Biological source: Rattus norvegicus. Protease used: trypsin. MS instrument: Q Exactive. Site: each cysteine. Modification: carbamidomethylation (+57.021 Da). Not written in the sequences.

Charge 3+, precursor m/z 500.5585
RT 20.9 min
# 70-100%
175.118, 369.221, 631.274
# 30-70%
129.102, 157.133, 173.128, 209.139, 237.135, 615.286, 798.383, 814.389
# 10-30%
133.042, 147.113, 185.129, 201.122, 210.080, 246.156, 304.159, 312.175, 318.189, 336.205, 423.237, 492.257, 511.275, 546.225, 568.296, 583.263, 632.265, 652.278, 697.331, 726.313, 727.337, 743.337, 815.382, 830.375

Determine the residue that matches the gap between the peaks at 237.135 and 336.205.
Peak-to-peak difference 99.070; matches valine (V), residue mass 99.068.

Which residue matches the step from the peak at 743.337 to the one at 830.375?
That is a gap of 87.038, so it matches serine (S) (residue mass 87.032).

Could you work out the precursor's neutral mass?
1498.654 Da, calculated as (m/z − 1.00728) × 3.

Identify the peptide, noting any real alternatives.
HVVSCSSQDSTHR, firm

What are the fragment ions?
[(175.118, "y1"), (312.175, "y2"), (615.286, "y5"), (743.337, "y6"), (830.375, "y7"), (632.265, "y11^2"), (237.135, "b2"), (336.205, "b3"), (423.237, "b4"), (583.263, "b5"), (726.313, "y6-NH3"), (318.189, "b3-H2O"), (652.278, "b6-H2O"), (209.139, "a2"), (133.042, "imm(C(cam))")]

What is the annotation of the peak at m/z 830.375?
The ion at m/z 830.375 is y7, corresponding to the last 7 residues (SQDSTHR), charge 1+.

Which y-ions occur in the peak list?
y1, y2, y5, y6, y7 and y11.

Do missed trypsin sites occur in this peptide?
No.

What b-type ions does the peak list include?
b2, b3, b4 and b5.